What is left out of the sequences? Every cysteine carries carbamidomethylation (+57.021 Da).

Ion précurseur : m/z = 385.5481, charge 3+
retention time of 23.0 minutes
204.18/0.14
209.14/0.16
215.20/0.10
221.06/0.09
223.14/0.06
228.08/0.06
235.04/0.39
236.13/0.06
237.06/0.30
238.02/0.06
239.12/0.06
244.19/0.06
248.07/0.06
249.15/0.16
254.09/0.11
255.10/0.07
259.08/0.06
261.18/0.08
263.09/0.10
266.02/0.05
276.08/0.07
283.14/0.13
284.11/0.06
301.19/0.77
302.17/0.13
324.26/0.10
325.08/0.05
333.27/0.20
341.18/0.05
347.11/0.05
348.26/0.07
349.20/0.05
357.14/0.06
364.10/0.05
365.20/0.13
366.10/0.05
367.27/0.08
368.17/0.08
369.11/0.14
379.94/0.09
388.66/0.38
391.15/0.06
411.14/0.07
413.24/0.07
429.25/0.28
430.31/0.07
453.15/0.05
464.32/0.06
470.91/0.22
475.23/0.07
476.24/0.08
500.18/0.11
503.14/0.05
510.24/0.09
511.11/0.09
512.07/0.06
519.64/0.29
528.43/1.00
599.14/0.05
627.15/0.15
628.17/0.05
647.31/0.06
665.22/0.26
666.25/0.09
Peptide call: VDFQHVKPGK
Confidence: 99%
Elemental formula: C53H83N15O14 | Mass error: -1.7 ppm | Bond coverage: 6 of 9 | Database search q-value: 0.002 | Source protein: Elongation factor P (efp, P49778) | Precursor neutral mass: 1153.622 Da
Matched peaks:
  204.18 y2
  301.19 y3
  429.25 y4
  665.22 y6
  333.27 y6(2+)
  470.91 y8(2+)
  215.20 b2
  627.15 b5
  283.14 y3-18
  528.43 y5 or y9(2+)
  430.31 y4 13C
  628.17 b5 13C
  666.25 y6 13C

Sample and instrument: Source species: Bacillus subtilis subsp. subtilis NCIB 3610 = ATCC 6051 = DSM 10. Conditions of this sample: strain: NCIB 3610; material: pellicle biofilm cells; time: 28 h. Digestion of the proteins employed trypsin. Peptides were fragmented with HCD. Fragment tolerance: 0.5 m/z.